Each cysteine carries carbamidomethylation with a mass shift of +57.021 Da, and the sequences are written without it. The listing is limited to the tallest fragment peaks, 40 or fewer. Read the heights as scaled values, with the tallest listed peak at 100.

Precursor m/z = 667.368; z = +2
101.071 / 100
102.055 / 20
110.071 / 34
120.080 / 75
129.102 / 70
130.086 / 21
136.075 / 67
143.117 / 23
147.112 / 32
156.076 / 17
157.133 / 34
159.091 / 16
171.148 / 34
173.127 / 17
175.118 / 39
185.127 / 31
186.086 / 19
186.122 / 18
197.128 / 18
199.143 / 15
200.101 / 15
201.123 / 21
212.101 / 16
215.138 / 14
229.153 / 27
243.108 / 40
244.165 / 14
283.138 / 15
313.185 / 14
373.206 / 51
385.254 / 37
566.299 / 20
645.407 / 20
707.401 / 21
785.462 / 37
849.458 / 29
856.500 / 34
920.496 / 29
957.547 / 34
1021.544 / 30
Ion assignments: {"101.07": "immonium Q", "120.08": "immonium F", "785.46": "y7-CH4SO", "385.25": "y3", "957.55": "y9-CH4SO", "856.50": "y8-CH4SO", "157.13": "a2", "185.13": "b2", "1021.54": "y9", "849.46": "y7", "920.50": "y8", "229.15": "y2", "566.30": "y10-H2O++", "645.41": "y5", "313.19": "b3"}
Call: IAQTAGM[Oxidation]FIRPL, 0.99
Modified residues: oxidation on M7
Chemical formula: C60H100N16O16S
Intensity explained: 45%
Cleavages seen: 7 of 11
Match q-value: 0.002
Protein's organism: Phaeodactylum tricornutum
Termini: one end was not made by the enzyme
Residues whose order the peaks leave open: I1-A2, G6-M7, F8-I9, P11-L12

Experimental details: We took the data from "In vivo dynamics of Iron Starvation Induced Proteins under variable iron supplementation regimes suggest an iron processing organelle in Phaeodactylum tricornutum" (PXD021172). The sample material stems from Phaeodactylum tricornutum. The proteins underwent trypsin digestion. Measurements were performed with Q Exactive Plus as the instrument.